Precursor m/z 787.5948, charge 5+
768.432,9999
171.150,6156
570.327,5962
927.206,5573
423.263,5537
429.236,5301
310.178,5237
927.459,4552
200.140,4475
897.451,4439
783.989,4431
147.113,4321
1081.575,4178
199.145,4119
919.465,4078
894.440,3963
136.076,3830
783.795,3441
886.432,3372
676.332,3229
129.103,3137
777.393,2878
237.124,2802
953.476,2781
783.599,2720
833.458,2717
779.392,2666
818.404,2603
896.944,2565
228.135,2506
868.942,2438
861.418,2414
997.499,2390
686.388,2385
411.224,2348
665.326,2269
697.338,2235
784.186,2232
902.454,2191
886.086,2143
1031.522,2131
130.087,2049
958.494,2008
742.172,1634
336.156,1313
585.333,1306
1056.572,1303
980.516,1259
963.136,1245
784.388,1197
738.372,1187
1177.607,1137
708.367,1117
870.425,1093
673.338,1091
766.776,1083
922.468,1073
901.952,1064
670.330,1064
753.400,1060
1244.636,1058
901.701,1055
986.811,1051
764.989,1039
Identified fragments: 147.113 [y1 +K]; 768.432 [y6]; 861.418 [y15²⁺]; 896.944 [y16²⁺ +A]; 953.476 [y17²⁺ +L]; 886.086 [y25³⁺]; 902.454 [b17²⁺]; 129.103 [y1-H2O]; 130.087 [y1-NH3]; 922.468 [y8-H2O]; 783.795 [parent-H2O⁵⁺]; 783.989 [parent-NH3⁵⁺]; 336.156 [int(TYA)]; 429.236 [int(SELV)]; 136.076 [immonium Y]; 784.186 [parent-NH3⁵⁺ M+1]; 784.388 [parent-NH3⁵⁺ M+2]; 897.451 [y16²⁺ M+1]
Proposed sequence: (carb)-QKAGRKTYAMVSSHSAGHSLASELVESHDGHEEIIK as its M+1 isotope
Conf.: 0.60
Observed mass: 3932.938 Da (M+1 peak)

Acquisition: Species of origin: Homo sapiens. Frag. method: HCD.